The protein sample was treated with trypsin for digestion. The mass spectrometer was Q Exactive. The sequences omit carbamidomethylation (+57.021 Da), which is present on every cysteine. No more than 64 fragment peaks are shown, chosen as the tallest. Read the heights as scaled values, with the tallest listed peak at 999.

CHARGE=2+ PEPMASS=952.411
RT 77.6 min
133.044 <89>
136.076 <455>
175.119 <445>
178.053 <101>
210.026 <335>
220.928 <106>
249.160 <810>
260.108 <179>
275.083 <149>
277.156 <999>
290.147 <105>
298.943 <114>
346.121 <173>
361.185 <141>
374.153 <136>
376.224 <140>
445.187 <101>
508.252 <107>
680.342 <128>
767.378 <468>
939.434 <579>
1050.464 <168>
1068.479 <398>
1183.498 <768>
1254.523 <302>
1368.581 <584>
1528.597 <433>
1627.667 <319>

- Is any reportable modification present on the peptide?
  No modifications to list.

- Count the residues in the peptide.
  Peptide length = 17 residues.

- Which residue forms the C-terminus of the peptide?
  The residue is arginine (R).

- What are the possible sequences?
  * YIVCNADEGDSATFADR | confident

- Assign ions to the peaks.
  133.04 imm(C(cam)) | 136.08 imm(Y) | 175.12 y1 | 249.16 a2 | 260.11 internal VC | 275.08 internal CN | 277.16 b2 | 290.15 y2 | 346.12 internal CNA | 361.19 y3 | 374.15 internal VCN | 376.22 b3 | 445.19 internal VCNA | 508.25 y4 | 680.34 y6 | 767.38 y7 | 939.43 y9 | 1050.46 y10-H2O | 1068.48 y10 | 1183.50 y11 | 1254.52 y12 | 1368.58 y13 | 1528.60 y14 | 1627.67 y15

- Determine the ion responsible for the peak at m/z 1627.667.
  The peak at m/z 1627.667 belongs to y15, i.e. the last 15 residues (VCNADEGDSATFADR), charge 1+.

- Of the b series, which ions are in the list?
  b2 and b3.

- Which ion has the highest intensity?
  m/z: 277.156 | Ion: b2 | Description: the first 2 residues (YI), charge 1+